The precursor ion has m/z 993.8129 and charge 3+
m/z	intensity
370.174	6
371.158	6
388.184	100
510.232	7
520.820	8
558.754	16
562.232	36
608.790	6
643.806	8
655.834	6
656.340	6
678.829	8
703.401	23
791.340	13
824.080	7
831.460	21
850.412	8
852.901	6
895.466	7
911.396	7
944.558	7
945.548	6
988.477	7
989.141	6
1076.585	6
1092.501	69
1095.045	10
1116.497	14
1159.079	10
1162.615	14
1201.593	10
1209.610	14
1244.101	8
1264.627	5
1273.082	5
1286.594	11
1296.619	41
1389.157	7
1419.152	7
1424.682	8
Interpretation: RPYGVGLLIAGYDDM(ox)GPHIFQTC(pam)PSAN, 0.50
Neutral mass: 2978.417 Da
Peak labels:
y4-18: 370.174
y4-17: 371.158
y4: 388.184
b10^2: 520.820
y5: 562.232
y7: 791.340
b20^2: 1095.045
b21^2: 1159.079
b22^2: 1209.610
b23^2: 1296.619

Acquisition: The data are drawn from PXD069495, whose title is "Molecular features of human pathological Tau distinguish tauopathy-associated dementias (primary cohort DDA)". Sample from Homo sapiens. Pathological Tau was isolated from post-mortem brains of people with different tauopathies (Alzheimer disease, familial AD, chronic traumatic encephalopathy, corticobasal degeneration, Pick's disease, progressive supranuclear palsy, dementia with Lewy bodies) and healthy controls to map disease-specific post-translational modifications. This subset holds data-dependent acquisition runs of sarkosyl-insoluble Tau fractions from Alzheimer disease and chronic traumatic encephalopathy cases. Sample conditions: material: cerebral cortex; clinical group: chronic traumatic encephalopathy; extract: sarkosyl-insoluble fraction. Proteins were cut into peptides with trypsin. The spectra were recorded on timsTOF Pro.